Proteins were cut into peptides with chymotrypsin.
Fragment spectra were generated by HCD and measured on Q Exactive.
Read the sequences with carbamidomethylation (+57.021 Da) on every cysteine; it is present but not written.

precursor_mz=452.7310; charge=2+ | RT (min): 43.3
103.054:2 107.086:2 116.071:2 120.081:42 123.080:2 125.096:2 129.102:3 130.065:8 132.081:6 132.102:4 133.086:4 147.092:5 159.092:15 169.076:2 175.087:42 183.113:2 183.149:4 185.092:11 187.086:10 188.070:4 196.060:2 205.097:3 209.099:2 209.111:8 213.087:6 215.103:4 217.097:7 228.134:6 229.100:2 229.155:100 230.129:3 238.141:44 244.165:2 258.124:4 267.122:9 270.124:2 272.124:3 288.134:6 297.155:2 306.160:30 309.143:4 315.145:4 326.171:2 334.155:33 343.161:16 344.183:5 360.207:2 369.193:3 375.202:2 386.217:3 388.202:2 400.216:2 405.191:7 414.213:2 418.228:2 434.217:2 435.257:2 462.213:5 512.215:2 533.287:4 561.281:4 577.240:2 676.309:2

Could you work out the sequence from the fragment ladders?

In neutral form, the 2+ precursor at m/z 452.7310 has a mass of 903.447 Da.

y series from the C-terminal end, starting value H2O + H+ (19.018):
y1 132.102: +113.084 = L/I
y2 229.155: +97.053 = P
y3 344.183: +115.028 = D
Mass difference, last y ion to MH+: 560.27 = a gap, not read here

The b series is read from the N-terminus and starts from a proton (1.007):
b2 334.155: +333.148 = a gap that could be F + W
b3 405.191: +71.036 = A
b4 462.213: +57.022 = G
b5 561.281: +99.068 = V
b6 676.309: +115.028 = D
The whole peptide (MH+ - H2O) lies 210.14 above the last b ion, matching a gap that could be L/I + P

These steps get as far as <gap 333.148>AGVDPL, leaving the gaps open. Leu and Ile weigh the same, so both are written L.

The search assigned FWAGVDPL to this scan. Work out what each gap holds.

333.148: FW, 333.148 by calculation
Its calculated mass is 903.449 Da, and the precursor gives 903.447.

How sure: 99%
Ion assignments:
| m/z | ion |
|---|---|
| 120.081 | imm. F |
| 132.102 | y1 |
| 159.092 | imm. W |
| 185.092 | internal DP-CO |
| 213.087 | internal DP |
| 215.103 | internal VD |
| 228.134 | internal AGV |
| 229.155 | y2 |
| 230.129 | internal WA-CO |
| 258.124 | internal WA |
| 272.124 | internal GVD |
| 306.160 | a2 |
| 315.145 | internal WAG |
| 326.171 | y3-H2O |
| 334.155 | b2 |
| 343.161 | internal AGVD |
| 344.183 | y3 |
| 405.191 | b3 |
| 414.213 | internal WAGV |
| 434.217 | a4 |
| 462.213 | b4 |
| 533.287 | a5 |
| 561.281 | b5 |
| 676.309 | b6 |